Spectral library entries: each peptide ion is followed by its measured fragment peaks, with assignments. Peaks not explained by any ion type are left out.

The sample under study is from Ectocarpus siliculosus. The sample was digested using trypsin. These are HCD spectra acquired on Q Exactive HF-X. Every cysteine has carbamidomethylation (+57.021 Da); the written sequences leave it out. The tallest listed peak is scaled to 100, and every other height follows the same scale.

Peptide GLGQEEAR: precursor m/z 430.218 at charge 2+
86.097 ... 35 imm(L/I)
101.071 ... 3 imm(Q)
112.087 ... 3 imm(R-NH3)
143.118 ... 100 a2
157.109 ... 3 y1-H2O
158.093 ... 3 y1-NH3
171.113 ... 27 b2
175.119 ... 11 y1
246.156 ... 16 y2
307.647 ... 3 y5-H2O 2+
336.653 ... 3 y6-NH3 2+
375.200 ... 10 y3
504.241 ... 24 y4
632.299 ... 5 y5
672.293 ... 5 y6-NH3
689.322 ... 37 y6
Confidence: 99%

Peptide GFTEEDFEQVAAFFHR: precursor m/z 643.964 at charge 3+
175.119 ... 26 y1
177.102 ... 89 a2
203.102 ... 18 TE-CO internal
205.097 ... 25 b2
213.087 ... 7 TE-H2O internal
231.097 ... 19 TE internal
235.108 ... 7 DF-CO internal
240.098 ... 4 EQ-H2O internal
245.076 ... 5 ED internal
249.123 ... 5 FT internal
258.109 ... 6 EQ internal
263.103 ... 5 DF internal
277.117 ... 7 FE internal
288.134 ... 9 b3-H2O
303.660 ... 5 y4 2+
306.145 ... 10 b3
312.178 ... 15 y2
360.142 ... 4 TEE internal
374.699 ... 7 y6 2+
392.144 ... 8 EDF internal
405.176 ... 5 FEQ internal
417.173 ... 4 b4-H2O
459.245 ... 24 y3
479.750 ... 5 y8-NH3 2+
520.201 ... 5 DFEQ internal
606.314 ... 35 y4
661.239 ... 5 b6-H2O
677.351 ... 49 y5
748.388 ... 100 y6
804.365 ... 5 y13-NH3 2+
808.308 ... 10 b7-H2O
812.870 ... 4 y13 2+
847.456 ... 38 y7
863.404 ... 5 y14 2+
863.900 ... 6 y14 2+ isotope
937.361 ... 9 b8-H2O
958.491 ... 5 y8-NH3
975.513 ... 25 y8
1065.411 ... 10 b9-H2O
1104.560 ... 15 y9
1251.626 ... 7 y10
1366.641 ... 5 y11
Confidence: 99%

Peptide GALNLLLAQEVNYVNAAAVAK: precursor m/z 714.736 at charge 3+
171.113 ... 10 AV internal
185.128 ... 11 AL internal
199.181 ... 14 LL-CO internal
200.103 ... 23 AQ internal
200.138 ... 12 y2-H2O
201.124 ... 16 y2-NH3
214.120 ... 15 VN internal
218.150 ... 25 y2
227.176 ... 18 LL internal
228.135 ... 32 LN internal
242.150 ... 26 b3
250.118 ... 15 NY-CO internal
257.125 ... 11 NAA internal
258.108 ... 14 QE internal
278.114 ... 20 NY internal
285.155 ... 10 VNA internal
313.188 ... 14 LAQ internal
317.219 ... 17 y3
328.161 ... 19 NAAA internal
329.145 ... 21 AQE internal
339.168 ... 14 b4-NH3
341.219 ... 18 LNL internal
356.192 ... 29 b4
357.179 ... 11 QEV internal
377.182 ... 11 VNY internal
388.256 ... 23 y4
441.282 ... 11 a5
442.229 ... 12 LAQE internal
452.251 ... 27 b5-NH3
459.294 ... 18 y5
469.278 ... 30 b5
530.334 ... 22 y6
565.335 ... 28 b6-NH3
582.363 ... 20 b6
644.373 ... 100 y7
678.426 ... 15 b7-NH3
679.854 ... 11 y13-H2O 2+
695.449 ... 16 b7
743.442 ... 79 y8
766.477 ... 10 b8
906.509 ... 37 y9
1020.549 ... 74 y10
1023.587 ... 14 b10
1248.661 ... 12 y12
Confidence: 99%